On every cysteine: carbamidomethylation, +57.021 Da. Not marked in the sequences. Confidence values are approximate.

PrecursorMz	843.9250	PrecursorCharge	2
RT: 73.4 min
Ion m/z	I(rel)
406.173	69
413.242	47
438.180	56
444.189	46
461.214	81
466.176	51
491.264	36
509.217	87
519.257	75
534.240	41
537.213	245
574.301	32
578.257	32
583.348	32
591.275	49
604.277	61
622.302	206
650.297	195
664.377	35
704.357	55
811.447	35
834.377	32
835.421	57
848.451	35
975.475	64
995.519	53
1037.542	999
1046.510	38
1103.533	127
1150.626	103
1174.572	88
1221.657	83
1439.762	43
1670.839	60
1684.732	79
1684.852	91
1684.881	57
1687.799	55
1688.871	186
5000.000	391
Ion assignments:
- y9, 1037.54
- b6, 537.21
- a7, 622.30
- b7, 650.30
- y10, 1150.63
- a6, 509.22
- y11, 1221.66
- a5, 438.18
- b5, 466.18
- y4-17, 491.26
- y7, 811.45
- y6, 664.38
Possible peptides:
1. MGGGYAIPEFGVAYVR, very likely
PTMs: none | Monoisotopic mass: 1685.8236 Da | Error: +7.0 ppm | Bonds covered: 5 of 15 | Order taken from the database: M1-Y5, P8-E9, G11-R16
Another precursor seems to contribute: AVLEVAGADGVITDAER (2+), giving b4 413.24, b6 583.35, y5 591.28, y6 704.36, y9 975.48, y10 1046.51, y11 1103.53, y12 1174.57

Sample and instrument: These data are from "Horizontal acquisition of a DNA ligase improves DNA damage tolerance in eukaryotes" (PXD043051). The analysed material came from Adineta vaga. Experimental condition: material: whole animal soluble protein extract. Cleavage enzyme: trypsin. Data were collected on timsTOF Pro.